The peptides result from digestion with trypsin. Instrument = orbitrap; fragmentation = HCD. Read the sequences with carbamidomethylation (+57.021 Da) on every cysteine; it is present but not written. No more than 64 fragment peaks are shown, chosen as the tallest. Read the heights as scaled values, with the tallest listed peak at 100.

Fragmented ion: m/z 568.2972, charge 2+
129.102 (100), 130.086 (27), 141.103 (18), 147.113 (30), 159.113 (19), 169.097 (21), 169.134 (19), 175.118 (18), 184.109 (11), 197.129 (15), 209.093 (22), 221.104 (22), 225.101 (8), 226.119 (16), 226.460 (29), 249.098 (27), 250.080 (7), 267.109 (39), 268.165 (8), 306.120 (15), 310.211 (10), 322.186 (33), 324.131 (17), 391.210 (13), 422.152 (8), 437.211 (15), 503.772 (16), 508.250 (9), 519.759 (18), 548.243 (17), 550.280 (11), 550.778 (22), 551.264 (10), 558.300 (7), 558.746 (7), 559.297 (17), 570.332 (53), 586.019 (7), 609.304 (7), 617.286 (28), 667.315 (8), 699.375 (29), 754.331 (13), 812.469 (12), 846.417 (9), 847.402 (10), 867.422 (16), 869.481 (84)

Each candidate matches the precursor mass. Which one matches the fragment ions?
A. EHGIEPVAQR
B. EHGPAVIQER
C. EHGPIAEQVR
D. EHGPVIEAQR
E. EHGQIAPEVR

The answer is EHGIEPVAQR, option A.

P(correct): 99%
Ion assignments: 175.118 (y1); 249.098 (b2-H2O); 267.109 (b2); 268.165 (internal PVA); 306.120 (b3-H2O); 324.131 (b3); 437.211 (b4); 503.772 (y9^2+); 548.243 (b5-H2O); 559.297 (precursor-H2O^2+); 570.332 (y5); 699.375 (y6); 812.469 (y7); 869.481 (y8)